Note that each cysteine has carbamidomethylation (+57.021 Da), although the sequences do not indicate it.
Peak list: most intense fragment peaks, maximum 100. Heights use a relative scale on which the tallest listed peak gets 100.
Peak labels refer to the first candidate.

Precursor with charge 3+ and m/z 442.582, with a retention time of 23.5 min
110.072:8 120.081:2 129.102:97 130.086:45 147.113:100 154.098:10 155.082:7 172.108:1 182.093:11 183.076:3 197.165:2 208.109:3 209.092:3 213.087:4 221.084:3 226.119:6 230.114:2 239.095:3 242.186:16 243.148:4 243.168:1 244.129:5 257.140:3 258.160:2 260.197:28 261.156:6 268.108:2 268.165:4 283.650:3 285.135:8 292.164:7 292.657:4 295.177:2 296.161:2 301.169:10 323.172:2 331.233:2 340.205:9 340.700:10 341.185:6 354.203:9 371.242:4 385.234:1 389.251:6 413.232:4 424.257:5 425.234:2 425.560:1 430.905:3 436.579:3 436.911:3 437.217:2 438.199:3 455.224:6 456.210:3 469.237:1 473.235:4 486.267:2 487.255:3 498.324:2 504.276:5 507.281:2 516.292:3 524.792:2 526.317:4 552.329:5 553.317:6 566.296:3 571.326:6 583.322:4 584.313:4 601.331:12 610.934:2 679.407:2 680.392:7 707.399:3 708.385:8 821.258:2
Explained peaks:
110.072,imm(H)
120.081,imm(F)
129.102,y1-H2O
130.086,y1-NH3
147.113,y1
172.108,a2
182.093,b2-H2O
183.076,b2-NH3
213.087,int(PD)
242.186,int(LK)
244.129,y2-NH3
257.140,int(FH-CO)
261.156,y2
285.135,int(FH)
292.164,y5-H2O^2
292.657,y5-NH3^2
295.177,b3-H2O
296.161,b3-NH3
301.169,y5^2
341.185,int(PDK)
354.203,b6-H2O^2
371.242,y3-H2O
389.251,y3
413.232,int(KFH)
424.257,b4-NH3
436.579,precursor-H2O^3
436.911,precursor-NH3^3
455.224,int(PDKN)
486.267,y4-H2O
487.255,y4-NH3
504.276,y4
507.281,y8^2
526.317,int(LKFH)
571.326,b5-NH3
583.322,y5-H2O
601.331,y5
707.399,b6-H2O
708.385,b6-NH3
Proposed sequence: QALKFHPDKNK (prob. 99%)
Mods: none
Molecular formula: C60H96N18O16
Monoisotopic mass: 1324.7252 Da
Stretches of unproven order: Q1-L3, K4-H6

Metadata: Sample: Homo sapiens. The protease here was trypsin. Fragmentation used: HCD.